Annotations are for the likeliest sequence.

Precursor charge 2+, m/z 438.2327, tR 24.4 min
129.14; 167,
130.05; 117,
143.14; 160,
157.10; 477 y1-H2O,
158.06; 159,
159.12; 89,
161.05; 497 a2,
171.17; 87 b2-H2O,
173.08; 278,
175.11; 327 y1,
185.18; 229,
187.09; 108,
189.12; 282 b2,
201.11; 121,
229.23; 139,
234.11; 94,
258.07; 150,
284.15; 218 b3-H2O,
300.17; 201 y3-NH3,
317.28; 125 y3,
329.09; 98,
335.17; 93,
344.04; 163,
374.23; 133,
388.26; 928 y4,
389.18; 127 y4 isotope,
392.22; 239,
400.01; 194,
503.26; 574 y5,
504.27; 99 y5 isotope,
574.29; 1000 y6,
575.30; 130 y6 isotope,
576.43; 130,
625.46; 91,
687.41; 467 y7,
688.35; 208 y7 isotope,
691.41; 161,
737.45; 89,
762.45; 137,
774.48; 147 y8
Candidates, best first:
1. TSLADAAAR: 99%
Modified residues: none; Formula: C35H62N12O14; Monoisotopic mass: 874.4508 Da; Matched intensity: 64%; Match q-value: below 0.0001; Observed mass: 874.451 Da

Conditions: The sample derives from Mycolicibacterium smegmatis. The protease used was trypsin. Analysis was carried out on Orbitrap Fusion. Fragment tolerance: 0.5 m/z.